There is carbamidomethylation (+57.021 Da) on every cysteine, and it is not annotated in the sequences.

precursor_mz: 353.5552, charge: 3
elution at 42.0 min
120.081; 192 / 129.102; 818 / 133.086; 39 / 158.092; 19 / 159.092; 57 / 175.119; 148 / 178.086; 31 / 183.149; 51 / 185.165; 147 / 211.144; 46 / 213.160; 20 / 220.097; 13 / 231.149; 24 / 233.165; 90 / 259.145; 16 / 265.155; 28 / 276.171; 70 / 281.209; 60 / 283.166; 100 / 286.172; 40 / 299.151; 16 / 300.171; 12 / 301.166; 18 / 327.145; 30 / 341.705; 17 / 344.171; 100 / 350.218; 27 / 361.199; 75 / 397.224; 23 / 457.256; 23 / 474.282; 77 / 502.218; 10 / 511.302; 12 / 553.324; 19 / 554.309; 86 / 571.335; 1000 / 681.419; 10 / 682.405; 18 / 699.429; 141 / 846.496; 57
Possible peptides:
1) VLFKPLWR (confidence 99%)
Modified residues: none; Precursor mass error: +0.1 ppm; Matched intensity: 65%; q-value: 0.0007; Protein: Gamma-tubulin complex component 3 (Grip91, Q9XYP8); Measured neutral mass: 1057.644 Da
Fragment assignments: y4 = 571.335 | F immonium = 120.081 | y1 = 175.119 | a2 = 185.165 | y5 = 699.429 | y2-17 = 344.171 | y4-17 = 554.309 | y3 = 474.282 | y2 = 361.199 | int FK = 276.171 | W immonium = 159.092 | y6 = 846.496 | int PL-28 = 183.149 | int PL = 211.144 | y4(2+) = 286.172 | y5(2+) = 350.218 | int PLW = 397.224 | y3-17 = 457.256 | b2 = 213.160 | y4-18 = 553.324 | y1-17 = 158.092 | y5-17 = 682.405 | y5-17(2+) = 341.705 | int LW = 300.171

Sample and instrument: Organism of origin: Drosophila melanogaster. Sample conditions: material: ovary; extract: streptavidin-enriched biotinylated peptides. Digested with trypsin. For these measurements the instrument was Orbitrap Eclipse and fragmentation was done by HCD.